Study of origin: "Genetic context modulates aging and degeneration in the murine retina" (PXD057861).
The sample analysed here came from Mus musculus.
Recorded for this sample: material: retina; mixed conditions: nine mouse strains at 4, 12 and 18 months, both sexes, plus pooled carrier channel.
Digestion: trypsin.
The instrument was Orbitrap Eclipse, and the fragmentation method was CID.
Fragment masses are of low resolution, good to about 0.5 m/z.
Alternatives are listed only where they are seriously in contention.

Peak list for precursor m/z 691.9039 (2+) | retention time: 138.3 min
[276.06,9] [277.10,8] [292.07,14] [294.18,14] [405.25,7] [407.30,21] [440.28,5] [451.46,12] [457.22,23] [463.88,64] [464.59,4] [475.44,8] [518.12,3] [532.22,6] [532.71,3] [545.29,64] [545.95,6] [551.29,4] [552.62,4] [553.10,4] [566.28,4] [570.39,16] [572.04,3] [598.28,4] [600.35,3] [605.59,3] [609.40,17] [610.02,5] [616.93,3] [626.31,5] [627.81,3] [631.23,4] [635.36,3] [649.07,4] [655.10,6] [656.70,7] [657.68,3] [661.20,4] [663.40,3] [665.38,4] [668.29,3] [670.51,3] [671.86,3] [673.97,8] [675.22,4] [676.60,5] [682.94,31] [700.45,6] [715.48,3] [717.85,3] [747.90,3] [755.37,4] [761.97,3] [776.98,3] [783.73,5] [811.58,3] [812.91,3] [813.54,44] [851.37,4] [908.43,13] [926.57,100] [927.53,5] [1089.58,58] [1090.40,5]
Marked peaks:
- 294.18: y2 +QF
- 457.22: y3 +Y
- 570.39: y4 +L
- 851.37: y7 +PAL
- 908.43: y8 +G
- 475.44: b2 +(+304.21)-GL
- 532.22: b3 +G
- 700.45: b5 +PA
- 813.54: b6 +L
- 926.57: b7 +L
- 1089.58: b8 +Y
- 276.06: y2-H2O
- 440.28: y3-NH3
- 682.94: parent-H2O++
- 927.53: b7 13C
- 1090.40: b8 13C
Likeliest peptide: (+304.21)-GLGPALLYQF (prob. 99%)
Modified residues: a TMTpro tag on the N-terminus | Elemental formula: C61[13C]7H104N12[15N]2O16 | Share of listed intensity explained: 49% | Bonds covered: 6 of 9 | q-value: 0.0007 | Source protein: Solute carrier family 25 member 35 (Slc25a35, Q5SWT3) | Taxon: Mus musculus | Precursor neutral mass: 1381.793 Da | Specificity: one end was not made by the enzyme